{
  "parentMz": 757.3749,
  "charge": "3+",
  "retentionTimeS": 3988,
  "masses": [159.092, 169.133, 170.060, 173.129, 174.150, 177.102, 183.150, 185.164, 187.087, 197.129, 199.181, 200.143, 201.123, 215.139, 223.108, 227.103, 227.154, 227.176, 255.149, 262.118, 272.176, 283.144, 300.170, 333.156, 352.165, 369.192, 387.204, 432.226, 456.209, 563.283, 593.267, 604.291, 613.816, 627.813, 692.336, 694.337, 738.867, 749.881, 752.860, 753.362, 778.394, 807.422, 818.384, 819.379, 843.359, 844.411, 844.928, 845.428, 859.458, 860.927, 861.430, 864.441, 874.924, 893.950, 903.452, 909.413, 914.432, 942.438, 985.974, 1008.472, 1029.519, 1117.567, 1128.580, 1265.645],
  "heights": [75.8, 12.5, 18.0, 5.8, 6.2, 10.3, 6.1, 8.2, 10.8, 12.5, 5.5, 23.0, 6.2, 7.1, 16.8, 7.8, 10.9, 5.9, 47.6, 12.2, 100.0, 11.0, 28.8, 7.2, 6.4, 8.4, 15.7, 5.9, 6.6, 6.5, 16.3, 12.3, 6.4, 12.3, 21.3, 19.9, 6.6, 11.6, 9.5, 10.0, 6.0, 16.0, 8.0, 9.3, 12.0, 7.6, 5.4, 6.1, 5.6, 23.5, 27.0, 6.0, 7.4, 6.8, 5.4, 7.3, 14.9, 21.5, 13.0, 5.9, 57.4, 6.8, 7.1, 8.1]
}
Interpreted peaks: 223.108: y2 +GF, 604.291: y5 +HML, 819.379: y7 +SQ, 1029.519: y9 +PL, 1128.580: y10 +V, 1265.645: y11 +H, 860.927: y15^2, 985.974: y17^2 +SY, 300.170: b2 +WL, 387.204: b3 +S, 738.867: y13-H2O^2, 369.192: b3-H2O, 272.176: a2, 169.133: VP-CO internal, 173.129: LS-CO internal, 197.129: VP internal, 201.123: LS internal, 227.103: PE internal, 456.209: PETQ internal, 593.267: PETQH internal, 692.336: PETQHV internal, 694.337: PLSQHM internal, 159.092: imm(W), 861.430: y15^2 13C
Candidates:
* WLSYPETQHVPLSQHMLGF | almost certain, 99%
Theoretical neutral mass: 2269.0990 Da | Explained intensity: 56% | Cleavages seen: 9 of 18 | Species: Homo sapiens | Precursor neutral mass: 2269.103 Da | Order taken from the database: W1-L2, P5-Q8, P11-L12, S13-Q14, H15-L17, G18-F19

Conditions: Organism: Homo sapiens. Sample conditions: strain: HCA2-hTert; material: primary fibroblasts; genotype: ATG5 knockout; treatment: heavy SILAC labeling (13C6 Arg, 13C6 Lys); time: 4 days of labeling; medium: SILAC MEM with 15% dialyzed FBS; setting: confluent quiescent culture; fraction: 7. Peptides were fragmented with HCD.